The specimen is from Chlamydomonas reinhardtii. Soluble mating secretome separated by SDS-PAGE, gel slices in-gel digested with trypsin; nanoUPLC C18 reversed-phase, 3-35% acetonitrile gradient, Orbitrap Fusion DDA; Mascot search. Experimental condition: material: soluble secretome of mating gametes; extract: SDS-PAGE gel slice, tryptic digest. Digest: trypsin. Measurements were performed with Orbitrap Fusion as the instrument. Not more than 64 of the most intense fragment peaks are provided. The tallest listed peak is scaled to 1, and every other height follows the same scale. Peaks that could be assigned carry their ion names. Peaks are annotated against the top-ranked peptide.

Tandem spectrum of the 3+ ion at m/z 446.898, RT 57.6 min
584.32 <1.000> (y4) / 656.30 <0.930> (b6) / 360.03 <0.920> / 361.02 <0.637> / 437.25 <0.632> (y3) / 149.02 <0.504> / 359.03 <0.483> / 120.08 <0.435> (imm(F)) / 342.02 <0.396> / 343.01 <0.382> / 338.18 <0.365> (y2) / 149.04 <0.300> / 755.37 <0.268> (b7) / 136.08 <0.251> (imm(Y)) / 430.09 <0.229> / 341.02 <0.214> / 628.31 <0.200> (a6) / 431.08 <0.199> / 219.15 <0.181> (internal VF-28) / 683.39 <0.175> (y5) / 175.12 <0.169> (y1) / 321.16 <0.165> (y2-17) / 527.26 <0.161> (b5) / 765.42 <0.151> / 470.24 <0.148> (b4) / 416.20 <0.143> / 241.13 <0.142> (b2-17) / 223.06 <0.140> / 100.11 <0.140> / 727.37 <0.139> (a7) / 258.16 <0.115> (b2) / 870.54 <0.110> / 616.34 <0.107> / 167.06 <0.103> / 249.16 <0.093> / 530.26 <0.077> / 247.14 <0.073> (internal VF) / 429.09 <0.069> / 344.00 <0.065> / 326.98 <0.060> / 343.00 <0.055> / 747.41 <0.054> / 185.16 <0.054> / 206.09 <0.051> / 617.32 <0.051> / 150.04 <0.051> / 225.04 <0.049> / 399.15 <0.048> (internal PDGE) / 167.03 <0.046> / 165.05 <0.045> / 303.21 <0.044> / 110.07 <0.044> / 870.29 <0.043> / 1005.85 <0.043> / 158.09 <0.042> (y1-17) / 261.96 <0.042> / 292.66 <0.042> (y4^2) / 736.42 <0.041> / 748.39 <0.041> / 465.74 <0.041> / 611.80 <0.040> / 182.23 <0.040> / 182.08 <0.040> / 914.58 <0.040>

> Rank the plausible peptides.
TRPDGEVFVYR
Estimated probability: 99%

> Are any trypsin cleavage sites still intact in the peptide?
None were missed.

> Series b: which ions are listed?
b2, b4, b5, b6 and b7.

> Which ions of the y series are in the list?
y1, y2, y3, y4 and y5.

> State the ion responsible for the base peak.
Ion y4 is the peak at m/z 584.32: the last 4 residues (FVYR), charge 1+.